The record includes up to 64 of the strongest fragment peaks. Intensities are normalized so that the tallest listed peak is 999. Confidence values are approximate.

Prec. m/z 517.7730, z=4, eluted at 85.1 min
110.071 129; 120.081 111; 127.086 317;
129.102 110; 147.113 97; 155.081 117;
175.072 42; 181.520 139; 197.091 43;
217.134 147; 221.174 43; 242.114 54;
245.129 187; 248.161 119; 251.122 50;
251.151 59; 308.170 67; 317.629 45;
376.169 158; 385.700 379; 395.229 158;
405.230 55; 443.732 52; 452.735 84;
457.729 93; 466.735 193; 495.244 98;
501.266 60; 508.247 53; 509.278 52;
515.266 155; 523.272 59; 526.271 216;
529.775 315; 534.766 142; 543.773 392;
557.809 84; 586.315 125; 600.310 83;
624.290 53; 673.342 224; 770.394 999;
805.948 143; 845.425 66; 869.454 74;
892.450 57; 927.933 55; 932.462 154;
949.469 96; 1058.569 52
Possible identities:
#1 GPSSEALHIGHLVPFMFTK [0.99]
Calculated mass: 2067.0612 Da | Precursor error: +0.8 ppm | Intensity explained: 69% | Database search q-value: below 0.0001 | Source protein: Tryptophan--tRNA ligase, cytoplasmic (TGME49_288360, A0A125YPR4) | Protein positions: 381-399 | Neutral mass: 2067.063 Da
Ions assigned: 110.071 imm(H); 120.081 imm(F); 127.086 a2; 129.102 y1-H2O; 147.113 y1; 155.081 b2; 175.072 int SS; 217.134 int PF-CO; 242.114 b3; 245.129 int PF; 248.161 y2; 251.151 int LH; 308.170 int HIG; 376.169 int PFM; 385.700 y6 2+; 395.229 y3; 526.271 y4; 534.766 b11-H2O 2+; 543.773 b11 2+; 600.310 b12 2+; 624.290 b7-H2O; 673.342 y5; 770.394 y6; 805.948 y14 2+; 869.454 y7; 892.450 b9; 949.469 b10

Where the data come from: Sample source (organism): Toxoplasma gondii ME49. The sample: strain: ME49; extract: in-gel tryptic digest. The digest was prepared with trypsin. The mass spectrometer used for acquisition was Orbitrap Eclipse.